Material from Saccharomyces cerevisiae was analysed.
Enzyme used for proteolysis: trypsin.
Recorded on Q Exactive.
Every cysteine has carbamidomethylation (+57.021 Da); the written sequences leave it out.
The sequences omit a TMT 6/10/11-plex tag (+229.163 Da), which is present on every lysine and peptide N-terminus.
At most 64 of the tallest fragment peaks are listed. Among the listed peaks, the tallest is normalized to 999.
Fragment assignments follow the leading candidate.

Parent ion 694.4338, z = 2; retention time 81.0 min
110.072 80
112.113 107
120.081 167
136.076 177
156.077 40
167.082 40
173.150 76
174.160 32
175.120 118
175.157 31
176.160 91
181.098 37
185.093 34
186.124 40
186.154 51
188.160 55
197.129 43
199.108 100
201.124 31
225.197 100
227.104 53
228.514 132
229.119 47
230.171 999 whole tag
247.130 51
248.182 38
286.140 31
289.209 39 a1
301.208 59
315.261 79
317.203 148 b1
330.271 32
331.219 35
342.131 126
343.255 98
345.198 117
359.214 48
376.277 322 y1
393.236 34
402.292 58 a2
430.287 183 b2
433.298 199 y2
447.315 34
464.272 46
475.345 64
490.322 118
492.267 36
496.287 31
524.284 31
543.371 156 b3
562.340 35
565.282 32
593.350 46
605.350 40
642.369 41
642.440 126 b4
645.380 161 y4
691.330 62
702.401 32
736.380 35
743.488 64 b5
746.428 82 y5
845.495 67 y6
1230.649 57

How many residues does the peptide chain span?
It has 9 residues.

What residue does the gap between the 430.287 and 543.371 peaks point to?
The spacing of 113.084 matches leucine or isoleucine (L/I), whose residue mass is 113.084.

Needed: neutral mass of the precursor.
1386.853 Da, obtained as 2 × (m/z − 1.00728).

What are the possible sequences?
1) SILVTPDGK | firm

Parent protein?
Isocitrate dehydrogenase [NADP], mitochondrial (IDP1, P21954), residues 310 to 318.

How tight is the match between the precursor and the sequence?
Calc. m/z 694.4317, error +3.0 ppm.

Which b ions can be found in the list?
b1, b2, b3, b4 and b5.

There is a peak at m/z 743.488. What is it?
The ion b5 accounts for m/z 743.488: the first 5 residues (SILVT), charge 1+.